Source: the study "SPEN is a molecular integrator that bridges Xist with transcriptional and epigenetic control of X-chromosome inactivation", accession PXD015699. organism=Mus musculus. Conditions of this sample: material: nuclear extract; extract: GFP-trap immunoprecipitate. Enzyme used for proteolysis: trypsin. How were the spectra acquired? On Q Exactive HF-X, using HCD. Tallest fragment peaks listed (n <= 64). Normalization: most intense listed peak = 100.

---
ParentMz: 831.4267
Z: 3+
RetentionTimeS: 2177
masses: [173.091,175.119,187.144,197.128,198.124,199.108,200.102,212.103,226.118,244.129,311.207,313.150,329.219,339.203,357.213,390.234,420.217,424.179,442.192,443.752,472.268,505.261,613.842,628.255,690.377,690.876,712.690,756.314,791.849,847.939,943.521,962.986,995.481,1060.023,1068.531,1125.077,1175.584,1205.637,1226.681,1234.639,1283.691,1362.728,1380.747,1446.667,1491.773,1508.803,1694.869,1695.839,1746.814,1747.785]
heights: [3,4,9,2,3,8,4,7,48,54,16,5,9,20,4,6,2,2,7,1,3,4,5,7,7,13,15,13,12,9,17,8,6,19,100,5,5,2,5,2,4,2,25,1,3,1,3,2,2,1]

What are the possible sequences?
{"AATLPNTEGEQPGPSVGPVGKDKDK": 0.99}

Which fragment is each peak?
mz,ion
390.234,y3
505.261,y4
690.377,y6
443.752,y8^2+
943.521,y9
472.268,y9^2+
1226.681,y12
613.842,y12^2+
1283.691,y13
1380.747,y14
690.876,y14^2+
1508.803,y15
1694.869,y17
847.939,y17^2+
962.986,y19^2+
1068.531,y21^2+
1125.077,y22^2+
244.129,b3
357.213,b4
1362.728,y14-18
1491.773,y15-17
1060.023,y21-17^2+
226.118,b3-18
339.203,b4-18
329.219,a4
173.091,internal AT
197.128,internal PV
212.103,internal PN
313.150,internal PNT
442.192,internal PNTE
628.255,internal PNTEGE

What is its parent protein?
Nitric oxide synthase-interacting protein (Nosip, Q9D6T0), residues 133 to 157.

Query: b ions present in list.
b3 and b4.